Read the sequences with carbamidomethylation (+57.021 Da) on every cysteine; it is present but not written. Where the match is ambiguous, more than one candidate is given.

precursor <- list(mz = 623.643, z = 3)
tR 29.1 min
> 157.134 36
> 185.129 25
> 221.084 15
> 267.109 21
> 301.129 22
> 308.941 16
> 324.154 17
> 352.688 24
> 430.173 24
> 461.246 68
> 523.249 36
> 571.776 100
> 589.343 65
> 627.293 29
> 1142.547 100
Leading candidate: ALLYHEPPEDDKASQR
How sure: 0.90
Also possible: -
Chemical formula: C81H125N23O28
Monoisotopic mass: 1867.9064 Da
Explained intensity: 95%
Species: Mus musculus
Measured neutral mass: 1867.907 Da
Termini: one end was not made by the enzyme
Residues the ladder does not order: A1-L2, L3-E6, P8-D10, A13-R16
Fragment ions: 157.134 a2, 185.129 b2, 267.109 internal HE, 301.129 internal YH, 324.154 internal EPP, 352.688 y6^2, 430.173 internal YHE, 461.246 y4, 523.249 y9^2, 571.776 y10^2, 589.343 y5, 627.293 y11-H2O^2, 1142.547 y10

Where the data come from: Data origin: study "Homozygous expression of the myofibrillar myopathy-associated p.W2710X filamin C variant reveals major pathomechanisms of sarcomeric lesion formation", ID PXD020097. organism=Mus musculus. Conditions of this sample: material: soleus muscle fiber sarcoplasm, laser-microdissected; extract: tryptic digest. Peptides were produced with trypsin as the protease. Instrument for these spectra: Q Exactive.